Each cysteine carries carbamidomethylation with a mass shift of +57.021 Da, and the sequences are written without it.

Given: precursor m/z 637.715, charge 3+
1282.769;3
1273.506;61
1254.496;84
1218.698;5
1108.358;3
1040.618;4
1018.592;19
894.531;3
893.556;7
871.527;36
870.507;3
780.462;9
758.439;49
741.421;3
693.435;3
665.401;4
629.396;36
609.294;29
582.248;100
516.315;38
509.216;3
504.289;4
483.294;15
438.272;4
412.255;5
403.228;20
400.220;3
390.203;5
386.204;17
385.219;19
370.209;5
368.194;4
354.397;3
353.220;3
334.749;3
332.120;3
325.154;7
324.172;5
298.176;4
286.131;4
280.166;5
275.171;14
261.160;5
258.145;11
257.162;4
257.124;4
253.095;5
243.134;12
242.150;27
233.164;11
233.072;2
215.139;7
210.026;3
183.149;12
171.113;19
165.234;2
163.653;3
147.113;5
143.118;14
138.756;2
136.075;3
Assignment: AVLQAPISLFLEILQQK
Match confidence: 99%
Theoretical neutral mass: 1910.1241 Da
Bond coverage: 13 of 16
Taxon: Nematostella vectensis
Order taken from the database: A1-V2, L3-Q4, P6-I7
Fragment ions:
ion	m/z
a2	143.118
y1	147.113
b2	171.113
internal LE-CO	215.139
internal LF-CO	233.164
internal LQ	242.150
internal LE	243.134
internal QQ	257.124
y2-H2O	257.162
y2-NH3	258.145
internal LF	261.160
y2	275.171
internal PIS-H2O	280.166
internal PIS	298.176
internal LQQ	370.209
y3-H2O	385.219
y3-NH3	386.204
internal FLE	390.203
y3	403.228
b4	412.255
b5	483.294
y4	516.315
y5	629.396
b7	693.435
y6-NH3	741.421
y6	758.439
b8	780.462
y7	871.527
b9	893.556
y8	1018.592
b10	1040.618
y10	1218.698

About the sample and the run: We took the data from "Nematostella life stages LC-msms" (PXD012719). Taxon: Nematostella vectensis. Protease for the digest: trypsin. For these measurements the instrument was Q Exactive. Multiply charged fragments may be listed at their singly charged m/z, since the data were charge-deconvoluted.